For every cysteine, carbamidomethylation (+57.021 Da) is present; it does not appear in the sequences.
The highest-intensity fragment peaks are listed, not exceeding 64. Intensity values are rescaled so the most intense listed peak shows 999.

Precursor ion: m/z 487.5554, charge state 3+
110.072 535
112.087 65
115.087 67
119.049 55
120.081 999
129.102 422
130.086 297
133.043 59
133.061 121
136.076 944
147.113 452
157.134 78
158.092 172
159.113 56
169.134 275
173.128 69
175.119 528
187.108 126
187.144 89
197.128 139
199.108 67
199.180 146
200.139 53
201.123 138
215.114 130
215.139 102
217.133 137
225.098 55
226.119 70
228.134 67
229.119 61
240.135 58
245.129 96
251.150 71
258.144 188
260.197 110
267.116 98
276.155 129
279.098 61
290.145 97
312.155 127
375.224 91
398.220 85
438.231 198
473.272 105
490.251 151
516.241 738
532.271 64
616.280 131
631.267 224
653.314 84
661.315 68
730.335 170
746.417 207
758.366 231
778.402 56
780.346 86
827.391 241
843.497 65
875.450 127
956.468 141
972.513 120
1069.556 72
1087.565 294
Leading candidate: FLHSCYYDVEK
Confidence in the match: very strong
Formula: C67H93N15O20S
Mass error: +0.1 ppm
Share of listed intensity explained: 39%
Precursor neutral mass: 1459.644 Da
Order not fixed by the main ion series: F1-H3, S4-Y6
Fragment annotation: 147.113 = y1, 276.155 = y2, 375.224 = y3, 490.251 = y4, 653.314 = y5, 398.220 = b3, 129.102 = y1-H2O, 130.086 = y1-NH3, 258.144 = y2-H2O, 110.072 = H immonium, 120.081 = F immonium, 133.043 = C(cam) immonium, 136.076 = Y immonium

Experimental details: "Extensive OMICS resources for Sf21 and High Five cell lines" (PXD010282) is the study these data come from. The study's record names Spodoptera frugiperda and Trichoplusia ni. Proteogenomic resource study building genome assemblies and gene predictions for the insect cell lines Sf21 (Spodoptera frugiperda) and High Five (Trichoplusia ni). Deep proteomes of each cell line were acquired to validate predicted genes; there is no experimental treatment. Experimental condition: strain: Sf21; material: cells; extract: tryptic peptides, high pH reversed-phase prefractionated; method: MaxQuant Andromeda peak list, HCD FTMS. Proteins were cut into peptides with trypsin. The peak lists were processed by MaxQuant, which moves fragments of known charge to their 1+ m/z.